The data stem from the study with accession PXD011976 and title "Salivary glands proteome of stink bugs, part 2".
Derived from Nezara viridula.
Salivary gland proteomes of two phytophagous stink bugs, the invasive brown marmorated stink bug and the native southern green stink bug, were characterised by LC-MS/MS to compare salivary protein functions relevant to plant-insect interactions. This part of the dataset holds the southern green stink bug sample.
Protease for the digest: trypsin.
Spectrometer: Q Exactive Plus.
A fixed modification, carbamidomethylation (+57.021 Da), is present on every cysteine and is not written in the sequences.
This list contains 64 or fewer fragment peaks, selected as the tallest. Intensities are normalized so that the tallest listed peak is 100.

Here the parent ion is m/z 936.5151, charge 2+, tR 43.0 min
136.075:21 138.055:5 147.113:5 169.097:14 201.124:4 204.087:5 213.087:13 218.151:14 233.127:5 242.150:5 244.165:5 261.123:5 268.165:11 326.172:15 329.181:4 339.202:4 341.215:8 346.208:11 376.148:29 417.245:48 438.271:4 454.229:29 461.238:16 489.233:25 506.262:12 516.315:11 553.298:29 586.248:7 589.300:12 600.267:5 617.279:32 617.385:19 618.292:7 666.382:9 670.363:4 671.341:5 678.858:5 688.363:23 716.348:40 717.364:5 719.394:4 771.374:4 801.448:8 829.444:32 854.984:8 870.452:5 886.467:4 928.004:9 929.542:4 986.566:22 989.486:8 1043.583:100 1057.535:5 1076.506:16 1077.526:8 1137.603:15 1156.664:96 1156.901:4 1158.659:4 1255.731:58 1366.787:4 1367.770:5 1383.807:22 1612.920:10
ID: YPDLQVIGGNVVTVAQAK
Conf.: almost certain
Close rivals: none
Modified residues: none | Molecular formula: C84H138N22O26 | Error: +0.2 ppm | Bond coverage: 15 of 17 | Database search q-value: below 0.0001 | Observed mass: 1871.016 Da | Stretches of unproven order: V11-T13
Assigned peaks:
ion	m/z
y1 +K	147.113
y2 +A	218.151
y3 +Q	346.208
y4 +A	417.245
y5 +V	516.315
y9	929.542
y10 +G	986.566
y11 +G	1043.583
y12 +I	1156.664
y13 +V	1255.731
y14 +Q	1383.807
y17++ +PDL	854.984
b2 +YP	261.123
b3 +D	376.148
b4 +L	489.233
b7 +QVI	829.444
b8 +G	886.467
b10 +GN	1057.535
y2-NH3	201.124
y3-NH3	329.181
y14-NH3	1366.787
b5-NH3	600.267
a2	233.127
a4	461.238
a7	801.448
precursor-NH3++	928.004
internal PD	213.087
internal LQ	242.150
internal PDL	326.172
internal LQV	341.215
internal PDLQ	454.229
internal PDLQV	553.298
internal PDLQVI	666.382
imm(Y)	136.075